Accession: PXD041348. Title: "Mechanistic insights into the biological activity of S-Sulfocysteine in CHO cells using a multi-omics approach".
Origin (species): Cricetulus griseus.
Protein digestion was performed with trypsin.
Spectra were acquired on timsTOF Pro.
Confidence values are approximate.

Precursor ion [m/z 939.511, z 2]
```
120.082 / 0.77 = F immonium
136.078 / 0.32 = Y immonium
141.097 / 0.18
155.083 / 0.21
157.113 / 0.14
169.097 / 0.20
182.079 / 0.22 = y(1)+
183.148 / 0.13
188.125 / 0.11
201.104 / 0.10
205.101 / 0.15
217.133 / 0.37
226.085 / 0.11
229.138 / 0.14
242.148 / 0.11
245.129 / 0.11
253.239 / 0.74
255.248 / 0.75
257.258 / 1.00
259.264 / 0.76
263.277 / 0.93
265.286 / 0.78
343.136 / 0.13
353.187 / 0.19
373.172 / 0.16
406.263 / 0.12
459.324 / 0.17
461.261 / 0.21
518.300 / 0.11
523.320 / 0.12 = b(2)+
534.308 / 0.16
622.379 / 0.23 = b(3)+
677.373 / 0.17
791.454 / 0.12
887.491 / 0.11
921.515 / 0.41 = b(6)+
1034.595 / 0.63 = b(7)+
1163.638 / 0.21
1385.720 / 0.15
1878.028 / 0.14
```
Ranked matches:
  (+304.21)-AFVGNQLPFIGFTY: 70%
  another sequence or form: 30%
Neutral mass: 1877.007 Da